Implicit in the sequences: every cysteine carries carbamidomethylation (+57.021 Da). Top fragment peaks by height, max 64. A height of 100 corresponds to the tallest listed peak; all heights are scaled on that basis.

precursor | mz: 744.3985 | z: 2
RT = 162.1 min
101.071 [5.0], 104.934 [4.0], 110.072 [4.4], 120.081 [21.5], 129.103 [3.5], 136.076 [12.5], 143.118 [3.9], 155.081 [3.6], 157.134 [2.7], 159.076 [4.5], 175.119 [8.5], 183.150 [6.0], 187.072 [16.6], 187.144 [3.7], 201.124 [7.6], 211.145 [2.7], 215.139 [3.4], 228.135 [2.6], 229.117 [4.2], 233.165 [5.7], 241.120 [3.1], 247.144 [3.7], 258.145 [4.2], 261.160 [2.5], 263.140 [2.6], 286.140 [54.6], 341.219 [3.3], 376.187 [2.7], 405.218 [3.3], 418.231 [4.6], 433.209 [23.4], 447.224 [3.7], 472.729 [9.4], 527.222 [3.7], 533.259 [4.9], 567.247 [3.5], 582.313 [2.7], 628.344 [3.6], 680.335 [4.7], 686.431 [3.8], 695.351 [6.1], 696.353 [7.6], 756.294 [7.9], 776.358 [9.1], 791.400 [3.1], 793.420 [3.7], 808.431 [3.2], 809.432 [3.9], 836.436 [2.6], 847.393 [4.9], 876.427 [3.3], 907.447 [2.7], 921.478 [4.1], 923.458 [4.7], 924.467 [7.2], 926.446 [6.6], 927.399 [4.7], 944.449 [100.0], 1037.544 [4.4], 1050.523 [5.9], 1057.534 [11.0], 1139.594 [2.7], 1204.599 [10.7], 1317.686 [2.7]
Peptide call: AVGPIEQLLDYNR
ID confidence: 90%
PTMs: none
Formula: C66H106N18O21
Monoisotopic mass: 1486.7780 Da
Intensity explained: 12%
Bond coverage: 9 of 12
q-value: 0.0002
Precursor neutral mass: 1486.782 Da
Marked peaks: y1 175.119, y4 567.247, y5 680.335, y6 793.420, y7 921.478, y8 1050.523, y9^2+ 582.313, y11 1317.686, b3 228.135, a2 143.118, imm. Q 101.071, imm. Y 136.076

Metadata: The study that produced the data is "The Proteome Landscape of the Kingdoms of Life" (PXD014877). Recorded for this sample: organism: Gallus gallus; fraction: high-pH fraction 7. Proteins were subjected to digestion with trypsin. MS instrument: Q Exactive | fragmentation: HCD.